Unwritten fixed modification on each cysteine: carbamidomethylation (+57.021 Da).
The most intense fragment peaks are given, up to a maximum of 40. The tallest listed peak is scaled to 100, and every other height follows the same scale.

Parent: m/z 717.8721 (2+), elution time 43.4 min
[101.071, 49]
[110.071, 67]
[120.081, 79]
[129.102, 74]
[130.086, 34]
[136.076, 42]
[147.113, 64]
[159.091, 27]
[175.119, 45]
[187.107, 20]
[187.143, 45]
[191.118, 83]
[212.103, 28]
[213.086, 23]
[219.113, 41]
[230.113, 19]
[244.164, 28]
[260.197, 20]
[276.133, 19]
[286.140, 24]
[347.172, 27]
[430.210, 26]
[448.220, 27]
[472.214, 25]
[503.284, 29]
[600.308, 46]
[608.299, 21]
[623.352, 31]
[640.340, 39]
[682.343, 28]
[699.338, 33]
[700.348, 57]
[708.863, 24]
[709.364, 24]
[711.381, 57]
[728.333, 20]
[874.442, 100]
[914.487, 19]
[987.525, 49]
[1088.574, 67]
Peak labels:
- y1 +K, 147.11
- y2 +L, 260.20
- y4 +DQ, 503.28
- y5 +H, 640.34
- y6 +A, 711.38
- y7 +Y, 874.44
- y8 +L, 987.53
- y9 +T, 1088.57
- b2 +AF, 219.11
- b3 +Q, 347.17
- b4 +T, 448.22
- y1-H2O, 129.10
- y1-NH3, 130.09
- y10-NH3++, 600.31
- b4-H2O, 430.21
- a2, 191.12
- precursor-H2O++, 708.86
- precursor-NH3++, 709.36
- internal QT-H2O, 212.10
- internal QT, 230.11
- internal FQ, 276.13
- imm Q, 101.07
- imm H, 110.07
- imm F, 120.08
- imm Y, 136.08
Best candidate: AFQTLYAHDQLK
Reliability: 99%
Molecular formula: C66H99N17O19; Theoretical neutral mass: 1433.7303 Da; Matched intensity: 72%; Bonds covered: 9 of 11; From protein: Type II inositol 1,4,5-trisphosphate 5-phosphatase (Inpp5b, Q8K337); Position in protein: 548-559; Taxon: Mus musculus; Stretches of unproven order: A1-F2, D9-Q10

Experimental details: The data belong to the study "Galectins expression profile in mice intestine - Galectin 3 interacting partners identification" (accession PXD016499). Origin (species): Mus musculus. Recorded for this sample: strain: C57BL/6; material: jejunum enterocytes. The peptides come from proteins digested with trypsin. The fragments were produced by HCD.